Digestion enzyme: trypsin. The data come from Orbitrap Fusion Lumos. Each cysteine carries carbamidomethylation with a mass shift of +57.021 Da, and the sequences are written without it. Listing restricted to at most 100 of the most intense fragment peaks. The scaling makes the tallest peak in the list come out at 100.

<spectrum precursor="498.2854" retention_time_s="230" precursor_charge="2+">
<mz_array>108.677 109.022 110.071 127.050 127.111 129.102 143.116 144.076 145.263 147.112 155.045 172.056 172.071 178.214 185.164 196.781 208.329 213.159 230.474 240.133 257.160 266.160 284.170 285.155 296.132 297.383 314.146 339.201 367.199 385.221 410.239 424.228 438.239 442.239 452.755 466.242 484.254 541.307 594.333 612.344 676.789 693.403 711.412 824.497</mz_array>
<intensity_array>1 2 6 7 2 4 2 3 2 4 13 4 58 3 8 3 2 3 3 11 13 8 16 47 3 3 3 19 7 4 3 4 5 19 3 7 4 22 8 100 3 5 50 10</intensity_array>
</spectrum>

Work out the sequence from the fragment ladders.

The precursor, m/z 498.2854 with charge state 2+, has neutral mass 994.556 Da.

y series, C-terminal residue first, counted from water plus a proton (19.018):
y1 147.112: +128.094 = K
y2 284.170: +137.058 = H
y3 385.221: +101.051 = T
y4 442.239: +57.018 = G
y5 541.307: +99.068 = V
y6 612.344: +71.037 = A
y7 711.412: +99.068 = V
y8 824.497: +113.085 = L/I
From the last y ion to the intact peptide (MH+): 171.07 = a gap that could be G + N

For the b series, read from the N-terminus and start from a proton (1.007):
b2 172.071: +171.064 = a gap that could be G + N
b3 285.155: +113.084 = L/I

These singly charged ions give only part of the sequence: {171.064}LVAVGTHK. Read L as L or I.

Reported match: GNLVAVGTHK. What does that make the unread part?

- GN: calculated 171.064, observed 171.064
The whole peptide comes to 994.556 Da, against 994.556 measured.

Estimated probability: 99%
Labelled peaks: 612.34 = y(6)+ | 172.07 = b(2)+ | 711.41 = y(7)+ | 285.16 = b(3)+ | 541.31 = y(5)+ | 442.24 = y(4)+ | 284.17 = y(2)+ | 257.16 = a(3)+ | 155.05 = b(2)-NH3+ | 824.50 = y(8)+ | 185.16 = internal-LV-CO | 266.16 = y(2)-H2O+ | 367.20 = b(4)-NH3+ | 110.07 = immonium H | 693.40 = y(7)-H2O+ | 129.10 = y(1)-H2O+ | 385.22 = y(3)+ | 147.11 = y(1)+ | 424.23 = y(4)-H2O+ | 213.16 = internal-LV | 144.08 = a(2)+ | 296.13 = internal-GTH